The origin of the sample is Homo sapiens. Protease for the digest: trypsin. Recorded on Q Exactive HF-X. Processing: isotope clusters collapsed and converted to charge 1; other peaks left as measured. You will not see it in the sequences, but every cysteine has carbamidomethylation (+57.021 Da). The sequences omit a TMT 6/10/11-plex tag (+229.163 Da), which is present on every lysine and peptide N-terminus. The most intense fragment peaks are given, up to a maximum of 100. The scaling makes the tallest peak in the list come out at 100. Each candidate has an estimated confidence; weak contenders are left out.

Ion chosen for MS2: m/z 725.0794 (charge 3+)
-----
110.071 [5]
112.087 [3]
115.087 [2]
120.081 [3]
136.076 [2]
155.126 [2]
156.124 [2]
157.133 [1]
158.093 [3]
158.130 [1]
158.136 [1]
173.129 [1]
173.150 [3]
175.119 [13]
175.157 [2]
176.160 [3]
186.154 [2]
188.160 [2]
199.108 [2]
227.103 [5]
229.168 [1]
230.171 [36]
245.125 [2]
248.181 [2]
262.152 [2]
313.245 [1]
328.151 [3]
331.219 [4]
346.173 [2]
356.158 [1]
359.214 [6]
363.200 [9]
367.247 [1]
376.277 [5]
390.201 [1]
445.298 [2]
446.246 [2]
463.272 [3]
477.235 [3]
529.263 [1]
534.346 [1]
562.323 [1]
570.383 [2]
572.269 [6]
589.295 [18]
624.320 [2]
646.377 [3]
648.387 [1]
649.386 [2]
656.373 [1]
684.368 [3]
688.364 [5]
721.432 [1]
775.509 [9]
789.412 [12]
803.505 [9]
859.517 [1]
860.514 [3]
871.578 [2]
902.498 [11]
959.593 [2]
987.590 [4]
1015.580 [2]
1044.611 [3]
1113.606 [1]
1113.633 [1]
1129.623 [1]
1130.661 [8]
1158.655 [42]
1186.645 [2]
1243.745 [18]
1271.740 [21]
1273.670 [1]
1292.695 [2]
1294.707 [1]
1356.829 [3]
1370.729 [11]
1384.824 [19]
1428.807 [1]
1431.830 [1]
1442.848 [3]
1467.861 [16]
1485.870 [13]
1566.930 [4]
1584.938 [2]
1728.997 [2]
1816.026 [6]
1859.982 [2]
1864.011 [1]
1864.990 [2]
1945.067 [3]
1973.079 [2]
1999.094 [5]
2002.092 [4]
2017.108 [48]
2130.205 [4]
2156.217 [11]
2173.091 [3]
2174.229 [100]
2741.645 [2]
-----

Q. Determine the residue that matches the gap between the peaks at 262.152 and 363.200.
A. Here the gap is 101.048, a match for threonine (T) with its residue mass of 101.048.

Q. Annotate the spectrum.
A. 112.087 imm R-NH3, 158.093 y1-NH3+, 175.119 y1+, 199.108 internal-PE-CO, 227.103 internal-PE, 230.171 whole tag, 245.125 y2-NH3+, 262.152 y2+, 328.151 internal-PET, 331.219 a1+, 346.173 y3-NH3+, 356.158 internal-PSGN, 359.214 b1+, 363.200 y3+, 445.298 internal-SK, 446.246 b2+, 572.269 y5-NH3+, 589.295 y5+, 688.364 y6+, 775.509 a3+, 789.412 y7+, 803.505 b3+, 902.498 y8+, 959.593 a5+, 987.590 b5+, 1015.580 y9+, 1044.611 b6+, 1129.623 y10+, 1130.661 a7+, 1158.655 b7+, 1186.645 y11+, 1243.745 a8+, 1271.740 b8+, 1273.670 y12+, 1356.829 a9+, 1370.729 y13+, 1384.824 b9+, 1467.861 b10-H2O+, 1485.870 b10+, 1566.930 b11-H2O+, 1584.938 b11+

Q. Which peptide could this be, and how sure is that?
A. ESKPSGNILTVPETSR [0.99]

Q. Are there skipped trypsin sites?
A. Missed sites: 0.

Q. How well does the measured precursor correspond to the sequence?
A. The expected m/z is 725.0791, making the error +0.4 ppm.

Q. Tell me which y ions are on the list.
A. y1, y2, y3, y5, y6, y7, y8, y9, y10, y11, y12 and y13.